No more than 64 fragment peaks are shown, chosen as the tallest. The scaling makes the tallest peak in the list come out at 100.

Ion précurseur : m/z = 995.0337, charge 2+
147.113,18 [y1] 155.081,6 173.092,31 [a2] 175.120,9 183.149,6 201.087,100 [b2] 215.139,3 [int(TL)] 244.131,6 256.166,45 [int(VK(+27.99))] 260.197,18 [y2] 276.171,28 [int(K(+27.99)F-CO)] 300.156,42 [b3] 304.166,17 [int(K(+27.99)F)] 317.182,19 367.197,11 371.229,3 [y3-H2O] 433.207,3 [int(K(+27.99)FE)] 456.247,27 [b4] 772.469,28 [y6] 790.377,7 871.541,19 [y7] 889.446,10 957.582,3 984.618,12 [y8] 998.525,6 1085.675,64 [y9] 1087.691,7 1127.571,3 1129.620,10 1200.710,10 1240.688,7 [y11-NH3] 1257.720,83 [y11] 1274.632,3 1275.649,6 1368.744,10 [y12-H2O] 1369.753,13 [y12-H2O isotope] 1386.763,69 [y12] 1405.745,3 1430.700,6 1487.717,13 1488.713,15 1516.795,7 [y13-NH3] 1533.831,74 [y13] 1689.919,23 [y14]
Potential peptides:
1. AEVK(+27.99)FEGDTLVNRIELK, probability 90%
Mods: formylation on K4
Chemical formula: C88H145N23O29
Calculated monoisotopic mass: 1988.0579 Da
Bond coverage: 11 of 16
Source protein: Green fluorescent protein (GFP, P42212)
Organism: Aequorea victoria
Order not fixed by the main ion series: A1-E2, G7-D8, N12-E15

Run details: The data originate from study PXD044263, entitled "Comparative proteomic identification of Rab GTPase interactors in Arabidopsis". The sample originates from Arabidopsis thaliana. The digestion used trypsin. The mass spectrometer was Q Exactive.